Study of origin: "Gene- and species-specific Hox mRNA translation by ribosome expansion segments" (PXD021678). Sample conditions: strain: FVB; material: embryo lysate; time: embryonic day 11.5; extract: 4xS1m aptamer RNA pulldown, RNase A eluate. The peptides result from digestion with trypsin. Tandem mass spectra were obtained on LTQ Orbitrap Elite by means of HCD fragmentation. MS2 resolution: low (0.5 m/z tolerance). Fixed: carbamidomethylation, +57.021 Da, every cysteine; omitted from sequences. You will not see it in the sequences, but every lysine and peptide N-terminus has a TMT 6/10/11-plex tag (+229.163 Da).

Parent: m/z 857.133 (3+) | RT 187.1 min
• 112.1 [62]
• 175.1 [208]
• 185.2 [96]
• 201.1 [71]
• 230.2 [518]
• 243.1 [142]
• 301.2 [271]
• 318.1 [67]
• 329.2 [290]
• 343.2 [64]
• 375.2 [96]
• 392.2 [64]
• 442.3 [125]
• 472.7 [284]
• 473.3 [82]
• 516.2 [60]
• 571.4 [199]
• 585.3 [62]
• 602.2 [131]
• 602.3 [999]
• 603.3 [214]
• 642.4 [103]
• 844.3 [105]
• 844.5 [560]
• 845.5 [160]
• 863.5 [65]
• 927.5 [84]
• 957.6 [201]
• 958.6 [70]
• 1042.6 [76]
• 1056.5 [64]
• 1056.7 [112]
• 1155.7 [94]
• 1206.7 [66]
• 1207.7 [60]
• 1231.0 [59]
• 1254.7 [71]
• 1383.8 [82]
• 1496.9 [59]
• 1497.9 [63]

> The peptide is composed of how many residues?
21 amino acid residues.

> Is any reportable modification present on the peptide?
No, none.

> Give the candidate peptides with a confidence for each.
  VIEASDIVLEVLDARDPLGCR: 0.99

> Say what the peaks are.
y1 = 175.1, y3 = 392.2, y5 = 602.3, y8 2+ = 472.7, y15 2+ = 863.5, b1 = 329.2, b2 = 442.3, b3 = 571.4, b4 = 642.4, b6 = 844.5, b7 = 957.6, b8 = 1056.7, y2-NH3 = 318.1, y3-NH3 = 375.2, y5-NH3 = 585.3, y9-NH3 = 1042.6, y10-NH3 = 1155.7, y11-NH3 = 1254.7, a1 = 301.2, y8-NH3 or b15 2+ = 927.5, y5 iso1 = 603.3, b6 iso1 = 845.5, b7 iso1 = 958.6